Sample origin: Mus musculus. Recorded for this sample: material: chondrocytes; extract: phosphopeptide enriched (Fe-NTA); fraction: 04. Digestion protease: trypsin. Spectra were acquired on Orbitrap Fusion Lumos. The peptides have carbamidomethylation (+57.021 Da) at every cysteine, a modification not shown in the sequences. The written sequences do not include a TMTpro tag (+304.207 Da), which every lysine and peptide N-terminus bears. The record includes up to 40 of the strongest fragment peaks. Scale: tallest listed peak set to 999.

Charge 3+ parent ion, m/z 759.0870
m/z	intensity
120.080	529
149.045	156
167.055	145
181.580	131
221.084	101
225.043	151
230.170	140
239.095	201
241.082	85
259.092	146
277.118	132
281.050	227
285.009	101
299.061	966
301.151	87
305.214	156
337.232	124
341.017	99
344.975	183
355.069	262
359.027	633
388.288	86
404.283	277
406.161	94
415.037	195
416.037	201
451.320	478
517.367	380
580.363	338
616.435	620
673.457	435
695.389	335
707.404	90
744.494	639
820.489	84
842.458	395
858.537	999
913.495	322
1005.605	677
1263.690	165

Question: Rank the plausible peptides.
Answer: VLVGANFEEVAFDEK, high, 99%

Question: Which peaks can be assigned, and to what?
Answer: {"120.08": "F immonium", "241.08": "int(EE-H2O)", "259.09": "int(EE)", "277.12": "int(FE)", "305.21": "intact tag", "404.28": "b1", "406.16": "int(FEE)", "451.32": "y1", "517.37": "b2", "580.36": "y2", "616.44": "b3", "673.46": "b4", "695.39": "y3", "744.49": "b5", "842.46": "y4", "858.54": "b6", "913.50": "y5", "1005.61": "b7", "1263.69": "b9"}

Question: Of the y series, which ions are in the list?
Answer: y1, y2, y3, y4 and y5.

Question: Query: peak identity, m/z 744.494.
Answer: The peak at m/z 744.494 comes from b5, that is, the first 5 residues (VLVGA), charge 1+.

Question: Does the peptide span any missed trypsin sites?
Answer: Count: 0.

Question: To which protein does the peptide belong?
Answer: Protein disulfide-isomerase (P4hb, P09103), residues 373 to 387.